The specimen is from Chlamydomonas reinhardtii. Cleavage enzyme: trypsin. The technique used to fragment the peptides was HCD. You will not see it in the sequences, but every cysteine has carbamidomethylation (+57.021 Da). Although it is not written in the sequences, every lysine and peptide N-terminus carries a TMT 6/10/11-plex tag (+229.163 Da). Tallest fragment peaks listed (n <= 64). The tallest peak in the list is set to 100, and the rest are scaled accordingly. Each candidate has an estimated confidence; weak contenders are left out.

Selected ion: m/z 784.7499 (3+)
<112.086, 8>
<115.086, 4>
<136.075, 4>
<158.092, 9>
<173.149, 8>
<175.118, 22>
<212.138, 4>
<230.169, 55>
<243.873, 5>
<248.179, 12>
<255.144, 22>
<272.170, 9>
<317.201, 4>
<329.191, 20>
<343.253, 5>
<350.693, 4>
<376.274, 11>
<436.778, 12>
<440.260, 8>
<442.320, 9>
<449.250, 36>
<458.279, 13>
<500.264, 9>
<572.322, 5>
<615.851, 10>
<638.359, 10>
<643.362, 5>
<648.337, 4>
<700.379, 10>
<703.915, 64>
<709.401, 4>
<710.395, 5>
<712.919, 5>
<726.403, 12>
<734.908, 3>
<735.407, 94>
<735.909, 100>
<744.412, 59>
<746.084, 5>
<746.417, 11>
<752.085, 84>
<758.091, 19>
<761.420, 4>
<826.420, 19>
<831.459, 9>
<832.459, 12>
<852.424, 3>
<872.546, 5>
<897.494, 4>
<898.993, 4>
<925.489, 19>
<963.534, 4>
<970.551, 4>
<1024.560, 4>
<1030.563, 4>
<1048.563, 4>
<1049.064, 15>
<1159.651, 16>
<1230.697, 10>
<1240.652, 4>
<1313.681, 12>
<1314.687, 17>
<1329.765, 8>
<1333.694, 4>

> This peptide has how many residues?
It contains 19 residues.

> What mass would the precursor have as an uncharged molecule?
Neutral mass: 2351.228 Da; formula: (m/z − 1.00728) × 3.

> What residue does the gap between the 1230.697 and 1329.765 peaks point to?
gap=99.068; residue=valine (V); residue mass=99.068

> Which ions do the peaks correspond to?
175.118: y1 +R, 329.191: y3 +PG, 872.546: y6 +SVK, 436.778: y6++, 1159.651: y9 +GTE, 1230.697: y10 +A, 615.851: y10++, 1329.765: y11 +V, 343.253: b1 +L, 458.279: b2 +D, 572.322: b3 +N, 643.362: b4 +A, 700.379: b5 +G, 158.092: y1-NH3, 898.993: y17-H3PO4++, 826.420: b7-H3PO4, 925.489: b8-H3PO4, 1024.560: b9-H3PO4, 963.534: b16-H3PO4++, 752.085: prec-H3PO4+++, 112.086: Imm-R-NH3, 230.169: cleaved tag

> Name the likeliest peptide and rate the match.
LDNAGGS(ph)VVAGTESVKPGR (secure)

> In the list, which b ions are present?
b1, b2, b3, b4 and b5.

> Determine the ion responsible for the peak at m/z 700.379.
The ion b5 gives the peak at m/z 700.379; it corresponds to the first 5 residues (LDNAG), charge 1+.